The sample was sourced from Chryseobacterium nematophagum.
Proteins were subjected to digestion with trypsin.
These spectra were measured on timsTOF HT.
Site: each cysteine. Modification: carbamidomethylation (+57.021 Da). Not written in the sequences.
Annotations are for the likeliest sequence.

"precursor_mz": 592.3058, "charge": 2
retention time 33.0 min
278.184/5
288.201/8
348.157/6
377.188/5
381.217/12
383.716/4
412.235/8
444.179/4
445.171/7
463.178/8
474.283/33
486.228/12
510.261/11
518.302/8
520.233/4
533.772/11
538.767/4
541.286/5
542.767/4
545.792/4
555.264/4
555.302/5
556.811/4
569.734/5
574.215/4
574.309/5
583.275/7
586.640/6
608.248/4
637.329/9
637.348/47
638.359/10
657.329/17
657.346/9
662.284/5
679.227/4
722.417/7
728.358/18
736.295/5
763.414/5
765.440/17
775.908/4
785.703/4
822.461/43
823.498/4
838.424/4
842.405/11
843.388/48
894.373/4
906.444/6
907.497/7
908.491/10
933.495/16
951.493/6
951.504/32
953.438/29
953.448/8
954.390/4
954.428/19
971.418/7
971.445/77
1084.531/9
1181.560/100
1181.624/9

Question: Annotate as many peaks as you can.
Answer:
- internal-AFE, 348.157
- y3, 381.217
- y8^2, 486.228
- y4, 510.261
- y9-H2O^2, 533.772
- y9^2, 542.767
- y5, 657.329
- y6, 728.358
- y7, 843.388
- y8-H2O, 953.438
- y8-NH3, 954.428
- y8, 971.445
- y9, 1084.531

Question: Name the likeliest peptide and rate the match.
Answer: VIQDAFEYAK (0.99)

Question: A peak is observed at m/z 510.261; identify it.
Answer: m/z 510.261 is assigned as y4, that is, the last 4 residues (EYAK), charge 1+.

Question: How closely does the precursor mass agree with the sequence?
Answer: The deviation from the calculated m/z of 592.3033 is +4.2 ppm.

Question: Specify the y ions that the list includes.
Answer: y3, y4, y5, y6, y7, y8 and y9.